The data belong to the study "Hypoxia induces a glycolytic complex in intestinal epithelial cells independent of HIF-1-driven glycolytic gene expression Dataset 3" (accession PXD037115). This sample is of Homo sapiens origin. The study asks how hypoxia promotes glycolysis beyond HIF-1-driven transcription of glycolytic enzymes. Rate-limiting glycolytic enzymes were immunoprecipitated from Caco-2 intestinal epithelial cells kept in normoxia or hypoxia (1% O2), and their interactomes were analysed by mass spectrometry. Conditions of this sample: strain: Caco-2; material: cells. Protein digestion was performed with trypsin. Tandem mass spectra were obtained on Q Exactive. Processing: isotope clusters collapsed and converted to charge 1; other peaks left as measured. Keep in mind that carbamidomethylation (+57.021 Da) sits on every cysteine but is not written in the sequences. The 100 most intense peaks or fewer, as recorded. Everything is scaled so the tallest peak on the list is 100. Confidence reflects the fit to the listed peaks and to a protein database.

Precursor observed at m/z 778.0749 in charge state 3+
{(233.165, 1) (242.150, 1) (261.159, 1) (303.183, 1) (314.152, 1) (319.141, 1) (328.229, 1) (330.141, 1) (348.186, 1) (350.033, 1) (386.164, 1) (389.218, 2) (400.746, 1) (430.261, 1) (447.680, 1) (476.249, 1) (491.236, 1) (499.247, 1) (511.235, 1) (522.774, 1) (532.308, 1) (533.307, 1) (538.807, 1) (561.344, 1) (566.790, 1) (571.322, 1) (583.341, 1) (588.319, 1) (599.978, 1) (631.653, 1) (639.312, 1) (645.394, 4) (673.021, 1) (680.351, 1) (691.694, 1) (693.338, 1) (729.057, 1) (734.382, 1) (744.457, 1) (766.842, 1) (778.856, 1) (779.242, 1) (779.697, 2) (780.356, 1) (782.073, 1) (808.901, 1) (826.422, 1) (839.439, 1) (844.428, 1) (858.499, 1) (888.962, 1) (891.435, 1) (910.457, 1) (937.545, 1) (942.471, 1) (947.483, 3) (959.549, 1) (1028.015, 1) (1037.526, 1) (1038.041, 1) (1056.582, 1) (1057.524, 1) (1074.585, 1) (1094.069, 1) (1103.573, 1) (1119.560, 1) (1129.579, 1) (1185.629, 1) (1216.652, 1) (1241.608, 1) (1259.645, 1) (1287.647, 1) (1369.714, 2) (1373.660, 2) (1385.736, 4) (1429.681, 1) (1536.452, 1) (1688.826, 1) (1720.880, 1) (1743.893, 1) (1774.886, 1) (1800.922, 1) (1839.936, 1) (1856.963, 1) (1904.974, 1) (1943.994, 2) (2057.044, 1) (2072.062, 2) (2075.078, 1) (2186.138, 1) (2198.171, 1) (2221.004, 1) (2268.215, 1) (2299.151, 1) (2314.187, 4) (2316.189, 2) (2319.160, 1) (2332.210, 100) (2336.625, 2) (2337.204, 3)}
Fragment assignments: a(2) = 233.165, b(2) = 261.159, b(3) = 348.186, b(4) = 476.249, y(14)-NH3²⁺ = 734.382, b(16)²⁺ = 910.457, b(8) = 947.483, y(19)-NH3²⁺ = 1028.015, b(10)-H2O = 1129.579, y(11) = 1185.629, y(13) = 1385.736, b(15) = 1688.826, y(17)-NH3 = 1839.936, y(17) = 1856.963, y(19) = 2072.062, precursor = 2332.210
Suggested sequence: FLSQPFQVAEVFTGHMGKLVP
Probability correct: 0.60
Could also be: n/a
Measured neutral mass: 2331.203 Da